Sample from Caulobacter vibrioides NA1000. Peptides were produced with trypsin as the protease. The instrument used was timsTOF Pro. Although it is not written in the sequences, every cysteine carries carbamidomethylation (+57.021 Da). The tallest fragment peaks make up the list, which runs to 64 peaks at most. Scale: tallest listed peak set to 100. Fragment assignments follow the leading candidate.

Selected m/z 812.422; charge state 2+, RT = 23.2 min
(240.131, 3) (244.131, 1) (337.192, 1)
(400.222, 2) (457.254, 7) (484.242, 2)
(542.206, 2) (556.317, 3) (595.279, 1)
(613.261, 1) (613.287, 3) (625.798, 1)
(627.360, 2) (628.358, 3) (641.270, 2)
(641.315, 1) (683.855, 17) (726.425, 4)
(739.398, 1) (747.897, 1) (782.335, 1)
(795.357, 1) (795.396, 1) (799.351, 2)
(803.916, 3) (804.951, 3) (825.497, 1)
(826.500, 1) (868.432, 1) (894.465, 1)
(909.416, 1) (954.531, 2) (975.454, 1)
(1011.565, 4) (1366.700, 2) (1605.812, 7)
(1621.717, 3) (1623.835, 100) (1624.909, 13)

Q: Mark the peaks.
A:
b3-H2O: 337.192
y5: 457.254
b4: 484.242
y6: 556.317
b5-H2O: 595.279
b5: 613.287
y7: 627.360
y14 2+: 683.855
y8: 726.425
y15 2+: 747.897
b7: 799.351
prec-NH3 2+: 803.916
y9: 825.497
y11: 1011.565
y14: 1366.700
prec: 1623.835

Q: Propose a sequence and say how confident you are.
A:
- EKPQ[Deamidated]EGEVVAVGPGAR (confidence 0.98)